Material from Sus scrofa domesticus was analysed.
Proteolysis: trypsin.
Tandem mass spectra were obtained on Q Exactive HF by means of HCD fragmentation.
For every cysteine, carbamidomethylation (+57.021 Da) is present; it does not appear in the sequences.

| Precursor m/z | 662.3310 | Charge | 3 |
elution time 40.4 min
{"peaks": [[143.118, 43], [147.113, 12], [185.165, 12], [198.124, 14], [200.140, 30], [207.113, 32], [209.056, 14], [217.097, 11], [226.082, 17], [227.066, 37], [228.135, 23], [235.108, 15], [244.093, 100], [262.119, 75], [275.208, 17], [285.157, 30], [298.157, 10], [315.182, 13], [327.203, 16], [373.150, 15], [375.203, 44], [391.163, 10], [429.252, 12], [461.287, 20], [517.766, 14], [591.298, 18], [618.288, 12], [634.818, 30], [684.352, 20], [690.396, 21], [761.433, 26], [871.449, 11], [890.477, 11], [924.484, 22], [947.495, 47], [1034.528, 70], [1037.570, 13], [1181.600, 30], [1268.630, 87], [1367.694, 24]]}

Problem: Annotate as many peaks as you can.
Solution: 147.11 is y(1) | 275.21 is y(2) | 461.29 is y(3) | 690.40 is y(5) | 761.43 is y(6) | 890.48 is y(7) | 947.50 is y(8) | 1034.53 is y(9) | 517.77 is y(9) 2+ | 1181.60 is y(10) | 591.30 is y(10) 2+ | 1268.63 is y(11) | 634.82 is y(11) 2+ | 1367.69 is y(12) | 684.35 is y(12) 2+ | 871.45 is y(15) 2+ | 244.09 is b(2) | 391.16 is b(3) | 618.29 is b(5) | 226.08 is b(2)-H2O | 227.07 is b(2)-NH3 | 373.15 is b(3)-H2O | 200.14 is internal NL-CO | 207.11 is internal SF-CO | 217.10 is internal SF-H2O | 228.14 is internal NL | 235.11 is internal SF | 262.12 is internal FN | 315.18 is internal WK | 327.20 is internal NLV | 375.20 is internal FNL

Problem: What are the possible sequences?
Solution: DQFNLVSFSGEATQWKK [0.99]

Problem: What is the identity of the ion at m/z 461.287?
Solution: m/z 461.287 is due to y(3), that is, the last 3 residues (WKK), charge 1+.

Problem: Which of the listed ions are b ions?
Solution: b2, b3 and b5.

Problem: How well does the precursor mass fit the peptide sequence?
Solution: We calculate m/z 662.3303, so the error is +1.1 ppm.

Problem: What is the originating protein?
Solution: Inter-alpha-trypsin inhibitor heavy chain 4 (A0A8D1VGB0), residues 385 to 401; number of other genes with the same peptide: 17.